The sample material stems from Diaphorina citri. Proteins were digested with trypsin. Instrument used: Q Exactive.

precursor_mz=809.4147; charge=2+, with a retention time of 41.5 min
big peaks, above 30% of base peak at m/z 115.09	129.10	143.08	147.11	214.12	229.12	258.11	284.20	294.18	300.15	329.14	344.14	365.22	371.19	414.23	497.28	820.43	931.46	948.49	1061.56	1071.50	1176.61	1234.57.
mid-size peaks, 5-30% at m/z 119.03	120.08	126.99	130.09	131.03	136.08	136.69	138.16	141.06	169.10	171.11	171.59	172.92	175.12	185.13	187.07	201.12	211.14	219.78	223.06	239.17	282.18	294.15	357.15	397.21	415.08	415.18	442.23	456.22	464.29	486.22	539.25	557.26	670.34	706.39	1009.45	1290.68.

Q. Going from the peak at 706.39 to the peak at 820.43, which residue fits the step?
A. The distance between the peaks is 114.04, which fits the residue mass of asparagine (N), 114.04.

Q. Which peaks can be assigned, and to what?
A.
115.09 a2
120.08 F immonium
129.10 y1-18
130.09 y1-17
143.08 b2
147.11 y1
171.11 int(VA)
187.07 int(AD)
201.12 int(DL-28)
214.12 b3
229.12 int(DL)
258.11 int(AAD)
294.18 y2
300.15 int(ADL)
329.14 b4
344.14 int(DLD)
357.15 int(QNN)
365.22 y3
371.19 int(AADL)
414.23 a5
415.18 int(ADLD)
442.23 b5
456.22 int(NNQV)
464.29 y4
539.25 b6-18
557.26 b6
670.34 b7
706.39 y6
820.43 y7
931.46 y8-17
948.49 y8
1009.45 b10-17
1061.56 y9
1176.61 y10

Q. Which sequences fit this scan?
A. AAADLDLQNNQVAFK
Reliability: 0.99
Lower-ranked matches: none close